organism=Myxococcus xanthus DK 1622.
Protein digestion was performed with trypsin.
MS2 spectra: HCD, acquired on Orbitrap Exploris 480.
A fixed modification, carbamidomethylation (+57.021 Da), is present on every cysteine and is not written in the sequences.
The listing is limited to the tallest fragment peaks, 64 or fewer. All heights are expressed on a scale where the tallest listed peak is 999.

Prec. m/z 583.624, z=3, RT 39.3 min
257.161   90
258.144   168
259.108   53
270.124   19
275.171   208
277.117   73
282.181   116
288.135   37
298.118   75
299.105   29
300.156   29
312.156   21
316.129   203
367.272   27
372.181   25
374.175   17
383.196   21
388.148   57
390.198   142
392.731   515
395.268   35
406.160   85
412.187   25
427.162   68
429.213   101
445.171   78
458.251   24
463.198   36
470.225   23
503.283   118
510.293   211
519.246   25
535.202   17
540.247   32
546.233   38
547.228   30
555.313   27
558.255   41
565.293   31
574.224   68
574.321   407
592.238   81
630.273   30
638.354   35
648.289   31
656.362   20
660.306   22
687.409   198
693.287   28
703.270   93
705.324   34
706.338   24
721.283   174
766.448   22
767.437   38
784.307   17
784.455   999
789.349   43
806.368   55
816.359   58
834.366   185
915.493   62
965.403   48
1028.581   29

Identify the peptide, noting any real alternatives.
1. EFEWELMPLALDQK (99%)

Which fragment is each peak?
257.161 y2-H2O, 258.144 y2-NH3, 259.108 b2-H2O, 275.171 y2, 277.117 b2, 282.181 int PLA, 288.135 int EW-CO, 298.118 int EW-H2O, 300.156 int ALD, 316.129 int EW, 374.175 int ELM, 388.148 b3-H2O, 390.198 y3, 392.731 y7 2+, 395.268 int PLAL, 406.160 b3, 427.162 int EWE-H2O, 429.213 int WEL, 445.171 int EWE, 458.251 y8 2+, 463.198 int FEW, 503.283 y4, 510.293 int PLALD, 558.255 int EWEL, 574.224 b4-H2O, 574.321 y5, 592.238 b4, 638.354 int PLALDQ, 687.409 y6, 693.287 a5, 703.270 b5-H2O, 721.283 b5, 766.448 y7-H2O, 784.455 y7, 806.368 a6, 816.359 b6-H2O, 834.366 b6, 915.493 y8, 965.403 b7, 1028.581 y9